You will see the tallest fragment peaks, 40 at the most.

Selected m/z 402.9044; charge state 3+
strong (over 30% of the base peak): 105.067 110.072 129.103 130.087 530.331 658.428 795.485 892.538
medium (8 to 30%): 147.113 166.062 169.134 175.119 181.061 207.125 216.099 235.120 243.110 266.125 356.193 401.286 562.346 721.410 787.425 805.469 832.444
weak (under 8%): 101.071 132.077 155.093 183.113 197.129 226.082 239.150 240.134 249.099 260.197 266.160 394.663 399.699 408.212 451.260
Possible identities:
#1 SQVPHKELLR, 99%
Modifications: none; Chemical formula: C53H91N17O15; Theoretical neutral mass: 1205.6881 Da; Matched intensity: 55%; Bonds covered: 7 of 9; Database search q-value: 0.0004; Measured neutral mass: 1205.691 Da
Peak labels:
mz,ion
101.071,imm Q
110.072,imm H
169.134,int VP-CO
175.119,y1
197.129,int VP
207.125,int PH-CO
216.099,b2
235.120,int PH
266.160,int HK
401.286,y3
530.331,y4
658.428,y5
795.485,y6
892.538,y7

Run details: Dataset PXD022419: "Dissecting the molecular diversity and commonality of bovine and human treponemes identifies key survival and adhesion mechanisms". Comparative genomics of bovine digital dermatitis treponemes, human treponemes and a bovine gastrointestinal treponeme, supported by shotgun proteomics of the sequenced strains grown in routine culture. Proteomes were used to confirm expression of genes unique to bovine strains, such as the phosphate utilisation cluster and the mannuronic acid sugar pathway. Conditions of this sample: material: cell pellet. Digestion was done with trypsin. Source instrument: Q Exactive.